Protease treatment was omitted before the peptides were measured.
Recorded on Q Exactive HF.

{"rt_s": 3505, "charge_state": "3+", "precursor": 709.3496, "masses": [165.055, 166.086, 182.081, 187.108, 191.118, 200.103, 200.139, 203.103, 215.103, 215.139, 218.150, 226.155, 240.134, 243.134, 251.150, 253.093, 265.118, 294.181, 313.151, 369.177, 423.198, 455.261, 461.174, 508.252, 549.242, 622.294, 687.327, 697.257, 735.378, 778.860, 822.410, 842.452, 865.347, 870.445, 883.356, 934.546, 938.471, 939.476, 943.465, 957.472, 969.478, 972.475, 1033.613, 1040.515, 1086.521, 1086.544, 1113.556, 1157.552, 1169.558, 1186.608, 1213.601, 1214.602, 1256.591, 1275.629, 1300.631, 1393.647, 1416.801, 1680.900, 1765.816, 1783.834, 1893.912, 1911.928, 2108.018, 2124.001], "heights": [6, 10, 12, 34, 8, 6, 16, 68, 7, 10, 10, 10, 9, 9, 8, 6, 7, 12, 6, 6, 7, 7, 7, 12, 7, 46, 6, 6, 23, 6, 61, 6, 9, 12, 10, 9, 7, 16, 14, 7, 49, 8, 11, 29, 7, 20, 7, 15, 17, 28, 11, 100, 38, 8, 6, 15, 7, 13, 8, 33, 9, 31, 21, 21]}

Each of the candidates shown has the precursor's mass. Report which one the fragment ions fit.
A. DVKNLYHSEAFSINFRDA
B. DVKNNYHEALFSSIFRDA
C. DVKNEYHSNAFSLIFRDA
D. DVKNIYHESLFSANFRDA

Choose A, DVKNLYHSEAFSINFRDA. Matching b and y ions: 17 for A, 4 for B, 4 for C and 11 for D.

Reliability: near certain, 99%
Peak annotations: 187.11: a2, 215.10: b2, 508.25: y4, 622.29: y5, 687.33: b12-H2O 2+, 735.38: y6, 778.86: y13 2+, 822.41: y7, 842.45: a7, 870.45: b7, 939.48: b8-H2O, 957.47: b8, 969.48: y8, 1040.52: y9, 1086.52: b9, 1157.55: b10, 1169.56: y10, 1256.59: y11, 1393.65: y12, 1765.82: y15-H2O, 1783.83: y15, 1893.91: y16-H2O, 1911.93: y16